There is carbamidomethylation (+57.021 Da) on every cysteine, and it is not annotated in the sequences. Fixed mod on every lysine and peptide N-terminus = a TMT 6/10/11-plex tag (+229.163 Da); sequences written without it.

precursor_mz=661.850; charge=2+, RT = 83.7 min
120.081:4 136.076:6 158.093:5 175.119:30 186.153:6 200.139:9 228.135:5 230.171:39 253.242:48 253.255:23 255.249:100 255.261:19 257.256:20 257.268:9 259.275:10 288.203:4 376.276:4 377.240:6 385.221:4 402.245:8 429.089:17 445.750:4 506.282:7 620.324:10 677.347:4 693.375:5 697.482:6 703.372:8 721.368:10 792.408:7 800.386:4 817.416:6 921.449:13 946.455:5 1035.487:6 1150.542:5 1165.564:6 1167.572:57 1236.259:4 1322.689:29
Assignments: 175.12 is y1 +R | 288.20 is y2 +L | 402.25 is y3 +N | 703.37 is y6 +TAE | 817.42 is y7 +N | 946.46 is y8 +E | 377.24 is b1 +F | 506.28 is b2 +E | 620.32 is b3 +N | 721.37 is b4 +T | 792.41 is b5 +A | 921.45 is b6 +E | 1035.49 is b7 +N | 158.09 is y1-NH3 | 385.22 is y3-NH3 | 800.39 is y7-NH3 | 693.38 is a4 | 1322.69 is precursor | 120.08 is immonium F | 230.17 is whole tag
Rank 1: FENTAENLR, probability 99%
Modified residues: only the fixed ones
Share of listed intensity explained: 37%
Bond coverage: 8 of 8
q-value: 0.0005
Organism: Cyprinodon variegatus
Measured neutral mass: 1321.685 Da
Stretches of unproven order: none

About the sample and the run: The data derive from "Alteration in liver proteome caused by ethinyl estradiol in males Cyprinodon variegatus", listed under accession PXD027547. Sample origin: Cyprinodon variegatus. The sample: run type: fraction series; material: liver; sex: male; TMT mix: 5 ethinyl estradiol 100 ng/L pools and 5 solvent control (DMSO) pools; time: 7 days exposure. Digestion was done with trypsin. The mass spectrometer was LTQ Orbitrap Elite.